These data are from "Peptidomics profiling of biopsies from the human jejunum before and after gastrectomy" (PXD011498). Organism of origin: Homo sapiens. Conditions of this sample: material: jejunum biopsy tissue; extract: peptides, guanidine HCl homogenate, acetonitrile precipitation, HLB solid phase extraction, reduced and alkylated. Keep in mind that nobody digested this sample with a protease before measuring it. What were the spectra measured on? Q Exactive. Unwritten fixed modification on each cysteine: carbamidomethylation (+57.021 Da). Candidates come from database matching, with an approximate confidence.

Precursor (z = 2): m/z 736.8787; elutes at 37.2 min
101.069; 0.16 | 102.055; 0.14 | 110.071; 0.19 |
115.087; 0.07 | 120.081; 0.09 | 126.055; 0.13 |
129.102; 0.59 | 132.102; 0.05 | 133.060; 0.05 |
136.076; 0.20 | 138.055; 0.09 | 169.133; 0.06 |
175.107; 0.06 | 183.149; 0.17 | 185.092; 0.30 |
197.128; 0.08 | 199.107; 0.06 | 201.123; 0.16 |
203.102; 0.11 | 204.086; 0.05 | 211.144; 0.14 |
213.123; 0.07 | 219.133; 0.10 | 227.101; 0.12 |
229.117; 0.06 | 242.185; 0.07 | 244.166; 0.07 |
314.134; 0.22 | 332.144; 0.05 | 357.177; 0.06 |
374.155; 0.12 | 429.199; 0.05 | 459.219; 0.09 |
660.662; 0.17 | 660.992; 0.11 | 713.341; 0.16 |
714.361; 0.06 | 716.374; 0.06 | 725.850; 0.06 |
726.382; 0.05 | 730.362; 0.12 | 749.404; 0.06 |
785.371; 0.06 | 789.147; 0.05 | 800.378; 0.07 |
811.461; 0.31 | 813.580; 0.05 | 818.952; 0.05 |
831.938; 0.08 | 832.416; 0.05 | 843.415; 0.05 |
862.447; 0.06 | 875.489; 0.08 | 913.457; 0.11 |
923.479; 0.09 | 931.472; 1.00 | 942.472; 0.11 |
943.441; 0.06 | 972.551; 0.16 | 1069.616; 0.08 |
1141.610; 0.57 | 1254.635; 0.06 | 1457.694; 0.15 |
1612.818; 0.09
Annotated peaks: {"y1 +L": 132.102, "y2 +S": 219.133, "y8": 931.472, "y10 +PL": 1141.610, "b2 +TT": 203.102, "b3 +E": 332.144, "b4 +P": 429.199, "b11": 1254.635, "y2-H2O": 201.123, "y8-H2O": 913.457, "b2-H2O": 185.092, "b3-H2O": 314.134, "a2": 175.107, "internal-PEKTQE": 713.341, "imm(Q)": 101.069, "imm(E)": 102.055}
Putative peptide: TTEPLPEKTQESL (high, 99%)
Mods: none
Elemental formula: C63H105N15O25
Calculated monoisotopic mass: 1471.7406 Da
Precursor mass error: +1.5 ppm
Protein: Tumor protein D52 (TPD52, P55327)
Residues: 212-224
Protein's organism: Homo sapiens
Residues the ladder does not order: P6-E11